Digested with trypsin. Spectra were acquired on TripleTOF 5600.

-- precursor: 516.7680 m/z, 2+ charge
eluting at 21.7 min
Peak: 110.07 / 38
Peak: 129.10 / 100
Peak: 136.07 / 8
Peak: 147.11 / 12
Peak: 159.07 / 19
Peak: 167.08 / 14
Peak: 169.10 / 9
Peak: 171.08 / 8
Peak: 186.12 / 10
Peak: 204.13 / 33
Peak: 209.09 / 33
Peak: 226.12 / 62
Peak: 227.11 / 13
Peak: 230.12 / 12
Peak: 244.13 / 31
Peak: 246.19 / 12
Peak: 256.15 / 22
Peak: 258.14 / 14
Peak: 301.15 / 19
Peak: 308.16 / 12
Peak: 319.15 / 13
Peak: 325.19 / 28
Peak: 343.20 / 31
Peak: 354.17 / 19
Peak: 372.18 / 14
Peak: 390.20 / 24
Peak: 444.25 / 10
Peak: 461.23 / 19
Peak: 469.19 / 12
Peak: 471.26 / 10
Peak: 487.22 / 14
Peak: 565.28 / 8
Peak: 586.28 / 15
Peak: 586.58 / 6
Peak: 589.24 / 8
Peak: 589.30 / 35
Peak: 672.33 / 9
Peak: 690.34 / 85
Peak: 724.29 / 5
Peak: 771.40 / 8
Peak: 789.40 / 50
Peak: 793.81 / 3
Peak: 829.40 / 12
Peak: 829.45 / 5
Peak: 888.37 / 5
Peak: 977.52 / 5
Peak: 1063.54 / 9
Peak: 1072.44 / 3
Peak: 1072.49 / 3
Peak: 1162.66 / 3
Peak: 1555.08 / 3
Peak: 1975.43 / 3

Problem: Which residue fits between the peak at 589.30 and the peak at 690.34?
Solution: The spacing of 101.04 matches threonine (T), whose residue mass is 101.05.

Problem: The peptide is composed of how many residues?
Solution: A total of 11 residues.

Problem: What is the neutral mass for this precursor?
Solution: It comes to 1031.521 Da, via (m/z − 1.00728) × 2.

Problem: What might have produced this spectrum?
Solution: DKVTGAAADGK
Estimated probability: 99%
Next best: none close

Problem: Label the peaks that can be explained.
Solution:
mz,ion
204.13,y2
390.20,y4
461.23,y5
589.30,y7
690.34,y8
789.40,y9
244.13,b2
343.20,b3
444.25,b4
829.40,b9
301.15,y3-H2O
372.18,y4-H2O
672.33,y8-H2O
771.40,y9-H2O
226.12,b2-H2O
227.11,b2-NH3
325.19,b3-H2O